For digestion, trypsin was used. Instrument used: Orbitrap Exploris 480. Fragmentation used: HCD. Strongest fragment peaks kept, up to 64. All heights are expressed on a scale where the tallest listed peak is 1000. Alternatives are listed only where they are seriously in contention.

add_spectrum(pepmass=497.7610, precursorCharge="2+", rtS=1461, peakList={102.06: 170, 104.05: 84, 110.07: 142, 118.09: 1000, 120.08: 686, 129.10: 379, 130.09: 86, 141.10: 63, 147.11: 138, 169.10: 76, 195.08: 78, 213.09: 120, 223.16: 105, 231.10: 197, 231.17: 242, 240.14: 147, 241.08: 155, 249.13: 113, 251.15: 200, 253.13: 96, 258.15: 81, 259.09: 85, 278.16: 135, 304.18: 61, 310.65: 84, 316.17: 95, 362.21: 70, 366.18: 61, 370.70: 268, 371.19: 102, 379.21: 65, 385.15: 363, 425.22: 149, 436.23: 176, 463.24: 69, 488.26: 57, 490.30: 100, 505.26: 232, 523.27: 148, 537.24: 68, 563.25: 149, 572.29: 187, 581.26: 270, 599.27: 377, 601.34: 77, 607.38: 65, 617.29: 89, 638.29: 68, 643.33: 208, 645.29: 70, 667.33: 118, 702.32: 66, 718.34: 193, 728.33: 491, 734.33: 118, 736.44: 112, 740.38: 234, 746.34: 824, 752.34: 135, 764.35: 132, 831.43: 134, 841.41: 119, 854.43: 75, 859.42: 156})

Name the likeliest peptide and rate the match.
EEEKTFLV
ID confidence: confident

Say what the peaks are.
102.06 [a1], 118.09 [y1], 120.08 [immonium F], 231.10 [a2], 231.17 [y2], 241.08 [b2-H2O], 259.09 [b2], 362.21 [internal TFL], 490.30 [internal KTFL], 599.27 [b5-H2O], 607.38 [y5], 617.29 [b5], 736.44 [y6], 746.34 [b6-H2O], 764.35 [b6], 859.42 [b7-H2O]
Another precursor seems to contribute: HLAGGSDGGPAFFMK, 3+, precursor 497.91. Ions: 147.11 [y1], 251.15 [b2], 278.16 [y2], 379.21 [b4], 425.22 [y3], 436.23 [b5], 523.27 [b6], 572.29 [y4], 638.29 [b7], 643.33 [y5], 740.38 [y6], 752.34 [b9], 854.43 [y8]